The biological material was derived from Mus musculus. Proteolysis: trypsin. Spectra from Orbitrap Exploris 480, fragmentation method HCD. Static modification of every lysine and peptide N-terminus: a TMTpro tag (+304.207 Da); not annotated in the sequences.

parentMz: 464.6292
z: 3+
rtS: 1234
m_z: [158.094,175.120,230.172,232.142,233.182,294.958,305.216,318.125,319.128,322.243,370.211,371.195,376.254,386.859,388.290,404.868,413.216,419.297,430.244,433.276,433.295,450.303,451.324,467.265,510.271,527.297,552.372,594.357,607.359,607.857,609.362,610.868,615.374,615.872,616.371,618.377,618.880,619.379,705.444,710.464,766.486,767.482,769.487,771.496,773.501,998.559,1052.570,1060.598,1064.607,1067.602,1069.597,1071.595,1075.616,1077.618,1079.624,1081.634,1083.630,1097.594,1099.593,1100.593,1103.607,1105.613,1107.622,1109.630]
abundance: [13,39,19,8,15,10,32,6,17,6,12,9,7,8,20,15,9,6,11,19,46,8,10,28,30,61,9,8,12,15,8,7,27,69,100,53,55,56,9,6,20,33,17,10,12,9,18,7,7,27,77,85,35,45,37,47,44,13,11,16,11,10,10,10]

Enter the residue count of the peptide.
Residues: 7.

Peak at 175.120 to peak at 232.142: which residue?
Here the gap is 57.022, a match for glycine (G) with its residue mass of 57.021.

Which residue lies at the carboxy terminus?
R (arginine).

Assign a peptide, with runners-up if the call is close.
QKPPTGR
ID confidence: very high
Other candidates: none

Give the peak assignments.
* 158.094 = y(1)-NH3
* 175.120 = y(1)
* 232.142 = y(2)
* 305.216 = whole tag
* 413.216 = y(4)-NH3
* 430.244 = y(4)
* 433.276 = b(1)
* 433.295 = b(2)²⁺
* 510.271 = y(5)-NH3
* 527.297 = y(5)

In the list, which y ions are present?
y1, y2, y4 and y5.